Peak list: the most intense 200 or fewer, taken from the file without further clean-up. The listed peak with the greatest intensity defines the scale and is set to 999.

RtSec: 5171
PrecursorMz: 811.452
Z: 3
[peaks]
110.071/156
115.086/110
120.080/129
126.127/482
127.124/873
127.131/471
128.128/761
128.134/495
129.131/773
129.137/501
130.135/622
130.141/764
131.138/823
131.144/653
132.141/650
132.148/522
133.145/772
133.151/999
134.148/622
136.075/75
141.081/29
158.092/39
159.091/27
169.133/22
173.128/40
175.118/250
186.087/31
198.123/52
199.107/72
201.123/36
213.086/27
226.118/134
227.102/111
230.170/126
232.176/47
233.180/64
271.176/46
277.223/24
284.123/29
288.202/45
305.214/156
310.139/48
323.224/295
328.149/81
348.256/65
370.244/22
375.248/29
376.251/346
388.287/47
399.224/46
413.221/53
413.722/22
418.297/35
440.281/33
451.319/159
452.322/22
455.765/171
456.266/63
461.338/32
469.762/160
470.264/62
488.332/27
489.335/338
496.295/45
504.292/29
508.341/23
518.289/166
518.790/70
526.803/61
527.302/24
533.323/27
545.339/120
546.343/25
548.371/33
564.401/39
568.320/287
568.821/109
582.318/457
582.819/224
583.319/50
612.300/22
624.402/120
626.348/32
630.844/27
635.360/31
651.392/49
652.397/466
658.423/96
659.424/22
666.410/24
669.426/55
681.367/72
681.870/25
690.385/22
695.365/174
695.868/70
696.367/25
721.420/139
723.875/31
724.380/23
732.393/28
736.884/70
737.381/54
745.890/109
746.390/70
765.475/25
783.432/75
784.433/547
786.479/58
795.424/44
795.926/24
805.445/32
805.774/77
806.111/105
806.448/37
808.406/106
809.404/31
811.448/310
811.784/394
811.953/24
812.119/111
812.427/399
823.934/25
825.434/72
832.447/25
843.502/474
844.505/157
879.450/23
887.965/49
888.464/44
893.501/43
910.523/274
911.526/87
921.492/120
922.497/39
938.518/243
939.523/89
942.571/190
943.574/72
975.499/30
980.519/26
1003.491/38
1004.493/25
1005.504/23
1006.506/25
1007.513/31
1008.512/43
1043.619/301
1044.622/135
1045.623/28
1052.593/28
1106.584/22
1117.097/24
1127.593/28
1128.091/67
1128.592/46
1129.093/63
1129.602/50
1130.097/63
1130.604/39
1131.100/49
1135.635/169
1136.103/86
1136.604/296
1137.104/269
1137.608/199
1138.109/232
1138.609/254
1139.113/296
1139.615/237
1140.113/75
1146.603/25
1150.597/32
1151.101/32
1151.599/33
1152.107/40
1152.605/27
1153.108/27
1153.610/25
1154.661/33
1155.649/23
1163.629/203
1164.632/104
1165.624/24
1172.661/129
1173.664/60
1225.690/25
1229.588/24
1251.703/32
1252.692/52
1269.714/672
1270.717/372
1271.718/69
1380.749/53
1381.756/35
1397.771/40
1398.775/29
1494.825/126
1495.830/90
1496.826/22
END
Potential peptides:
#1 [+304.2071]-RFC[+57.0215]GLPQPETVGQLGTVLR 99%
PTMs: a TMTpro tag on the N-terminus and carbamidomethylation on C3
Elemental formula: C101[13C]7H179N29[15N]2O30S
Theoretical neutral mass: 2431.3330 Da
Intensity explained: 71%
Backbone bonds with an ion: 13 of 18
Protein match: Myeloperoxidase (MPO, P05164)
Position in protein: 604-622
Species: Homo sapiens
Assigned peaks: y1 (175.118); y2 (288.202); y5 (545.339); y6 (658.423); y7 (786.479); y8 (843.502); y9 (942.571); y10 (1043.619); y11 (1172.661); y12 (1269.714); y12^2 (635.360); y13 (1397.771); y14 (1494.825); b4 (825.434); b4^2 (413.221); b5 (938.518); b5^2 (469.762); b6^2 (518.289); b7 (1163.629); b7^2 (582.318); b8^2 (630.844); b9^2 (695.365); b10^2 (745.890); b11^2 (795.424); b12^2 (823.934); b13^2 (887.965); y1-NH3 (158.092); y2-NH3 (271.176); y3-NH3 (370.244); y12-H2O (1251.703); y12-NH3 (1252.692); y13-NH3 (1380.749); y13-H2O^2 (690.385); b4-NH3 (808.406); b5-NH3 (921.492); b7-NH3 (1146.603); b10-H2O^2 (736.884); b13-NH3^2 (879.450); a5 (910.523); a7 (1135.635); prec-H2O^3 (805.445); prec-NH3^3 (805.774); prec^3 (811.448); int. TV-CO (173.128); int. GQ (186.087); int. PQ-CO (198.123); int. PE-CO (199.107); int. TV (201.123); int. PQ (226.118); int. PE (227.102); int. PET-H2O (310.139); int. PET (328.149); int. PETVGQ (612.300); imm. F (120.080); cleaved tag (305.214); reporter ion (126.127); reporter ion (127.124); reporter ion (127.131); reporter ion (128.128); reporter ion (128.134); reporter ion (129.131); reporter ion (129.137); reporter ion (130.135); reporter ion (130.141); reporter ion (131.138); reporter ion (131.144); reporter ion (132.141); reporter ion (132.148); reporter ion (133.145); reporter ion (133.151); reporter ion (134.148); b4^2 M+1 (413.722); b5^2 M+1 (470.264); b6^2 M+1 (518.790); y5 M+1 (546.343); b7^2 M+1 (582.819); b7^2 M+2 (583.319); y6 M+1 (659.424); b9^2 M+1 (695.868); b9^2 M+2 (696.367); b10-H2O^2 M+1 (737.381); b10^2 M+1 (746.390); b11^2 M+1 (795.926); prec-NH3^3 M+1 (806.111); prec-NH3^3 M+2 (806.448); b4-NH3 M+1 (809.404); prec^3 M+1 (811.784); prec^3 M+2 (812.119); y8 M+1 (844.505); b13^2 M+1 (888.464); a5 M+1 (911.526); b5-NH3 M+1 (922.497); b5 M+1 (939.523); y9 M+1 (943.574); y10 M+1 (1044.622); y10 M+2 (1045.623); b7 M+1 (1164.632); y11 M+1 (1173.664); y12 M+1 (1270.717); y12 M+2 (1271.718); y13-NH3 M+1 (1381.756); y13 M+1 (1398.775); y14 M+1 (1495.830); y14 M+2 (1496.826)

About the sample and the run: Sample: Homo sapiens. The digest was prepared with trypsin. Setup: Orbitrap Exploris 480, HCD.